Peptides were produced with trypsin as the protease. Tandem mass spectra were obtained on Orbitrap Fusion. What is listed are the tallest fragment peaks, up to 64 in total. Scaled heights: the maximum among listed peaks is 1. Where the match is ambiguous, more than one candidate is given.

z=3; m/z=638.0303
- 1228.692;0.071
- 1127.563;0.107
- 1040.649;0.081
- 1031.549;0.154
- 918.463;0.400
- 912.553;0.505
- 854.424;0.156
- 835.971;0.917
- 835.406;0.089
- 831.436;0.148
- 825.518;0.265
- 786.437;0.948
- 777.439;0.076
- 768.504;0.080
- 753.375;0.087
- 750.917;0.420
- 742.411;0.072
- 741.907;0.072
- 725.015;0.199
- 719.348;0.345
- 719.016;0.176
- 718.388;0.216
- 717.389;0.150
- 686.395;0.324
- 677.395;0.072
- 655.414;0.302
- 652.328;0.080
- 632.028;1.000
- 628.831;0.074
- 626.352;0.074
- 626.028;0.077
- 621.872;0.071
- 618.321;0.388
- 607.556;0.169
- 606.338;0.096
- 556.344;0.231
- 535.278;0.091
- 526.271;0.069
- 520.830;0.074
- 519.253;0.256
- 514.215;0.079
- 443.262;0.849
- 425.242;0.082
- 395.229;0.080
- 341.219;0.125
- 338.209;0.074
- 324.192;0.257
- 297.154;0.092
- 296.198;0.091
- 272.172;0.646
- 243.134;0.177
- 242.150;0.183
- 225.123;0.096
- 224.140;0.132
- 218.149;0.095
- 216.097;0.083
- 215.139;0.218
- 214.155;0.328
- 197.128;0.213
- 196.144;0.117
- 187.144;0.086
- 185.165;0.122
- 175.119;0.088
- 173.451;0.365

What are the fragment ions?
218.149 y2 | 443.262 y5 | 556.344 y6 | 655.414 y7 | 768.504 y8 | 825.518 y9 | 912.553 y10 | 1040.649 y11 | 520.830 y11++ | 621.872 y13++ | 686.395 y14++ | 750.917 y15++ | 786.437 y16++ | 835.971 y17++ | 242.150 b2 | 341.219 b3 | 677.395 y14-H2O++ | 741.907 y15-H2O++ | 742.411 y15-NH3++ | 777.439 y16-H2O++ | 224.140 b2-H2O | 225.123 b2-NH3 | 324.192 b3-NH3 | 395.229 b4-NH3 | 652.328 b6-H2O | 753.375 b7-H2O | 854.424 b8-H2O | 535.278 b10-H2O++ | 1127.563 b11-NH3 | 214.155 a2 | 632.028 p-H2O+++ | 297.154 int PGAA

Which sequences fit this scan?
QLVAEETTKSGIVLPGAAK
Probability correct: 0.99

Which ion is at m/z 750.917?
Peak at m/z 750.917, assigned y15++: the last 15 residues (EETTKSGIVLPGAAK), charge 2+.

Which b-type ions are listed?
b2 and b3.

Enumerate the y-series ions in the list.
y2, y5, y6, y7, y8, y9, y10, y11, y13, y14, y15, y16 and y17.

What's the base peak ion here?
m/z 632.028 is p-H2O+++: the whole peptide after loss of water.